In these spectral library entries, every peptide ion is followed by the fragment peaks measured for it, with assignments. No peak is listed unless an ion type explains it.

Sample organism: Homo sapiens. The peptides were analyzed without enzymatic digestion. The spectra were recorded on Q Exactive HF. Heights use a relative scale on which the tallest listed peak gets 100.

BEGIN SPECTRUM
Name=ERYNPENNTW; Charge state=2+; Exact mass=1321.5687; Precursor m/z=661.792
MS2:
159.092 ... 39 [immonium W]
205.097 ... 45 [y1]
286.149 ... 27 [b2]
288.133 ... 24 [y2-H2O]
306.145 ... 29 [y2]
563.255 ... 100 [b4]
789.354 ... 92 [b6]
1017.434 ... 70 [b8]
END SPECTRUM
Assignment confidence: 0.99

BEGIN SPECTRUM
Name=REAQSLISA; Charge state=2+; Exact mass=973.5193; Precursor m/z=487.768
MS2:
86.097 ... 91 [immonium L/I]
90.056 ... 4 [y1]
159.077 ... 5 [y2-H2O]
173.129 ... 2 [int. SL-CO]
177.087 ... 69 [y2]
201.124 ... 10 [int. SL]
272.161 ... 4 [y3-H2O]
277.638 ... 10 [b5-H2O 2+]
286.152 ... 2 [b2]
290.171 ... 3 [y3]
485.246 ... 6 [b4]
554.270 ... 22 [b5-H2O]
572.281 ... 46 [b5]
657.369 ... 27 [a6]
667.352 ... 7 [b6-H2O]
685.365 ... 100 [b6]
770.453 ... 44 [a7]
798.449 ... 52 [b7]
885.480 ... 5 [b8]
END SPECTRUM
Assignment confidence: 0.99

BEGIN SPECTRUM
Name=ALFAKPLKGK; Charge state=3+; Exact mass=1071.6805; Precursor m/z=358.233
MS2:
84.082 ... 30 [immonium K-NH3]
86.097 ... 100 [immonium L/I]
120.081 ... 38 [immonium F]
129.103 ... 94 [y1-H2O]
130.087 ... 11 [y1-NH3]
147.113 ... 4 [y1]
157.134 ... 79 [a2]
185.129 ... 18 [b2]
200.139 ... 4 [int. AK]
204.135 ... 5 [y2]
211.145 ... 3 [int. PL]
332.231 ... 3 [y3]
335.735 ... 5 [y6 2+]
339.240 ... 5 [int. KPL]
542.367 ... 52 [y5]
670.460 ... 7 [y6]
888.567 ... 33 [y8]
END SPECTRUM
Assignment confidence: 0.99

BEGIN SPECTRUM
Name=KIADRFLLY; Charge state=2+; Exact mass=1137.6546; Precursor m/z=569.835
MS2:
84.082 ... 43 [immonium K-NH3]
86.097 ... 14 [immonium L/I]
101.108 ... 4 [a1]
136.076 ... 5 [immonium Y]
182.082 ... 11 [y1]
214.192 ... 2 [a2]
224.176 ... 3 [b2-H2O]
225.160 ... 3 [b2-NH3]
242.187 ... 3 [b2]
295.166 ... 7 [y2]
703.426 ... 3 [a6]
711.420 ... 9 [y5]
731.424 ... 1 [b6]
816.514 ... 29 [a7]
826.447 ... 6 [y6]
827.474 ... 12 [b7-NH3]
844.508 ... 28 [b7]
897.486 ... 100 [y7]
929.596 ... 35 [a8]
940.563 ... 2 [b8-NH3]
957.594 ... 29 [b8]
1010.570 ... 60 [y8]
1138.664 ... 37 [precursor]
END SPECTRUM
Assignment confidence: 0.99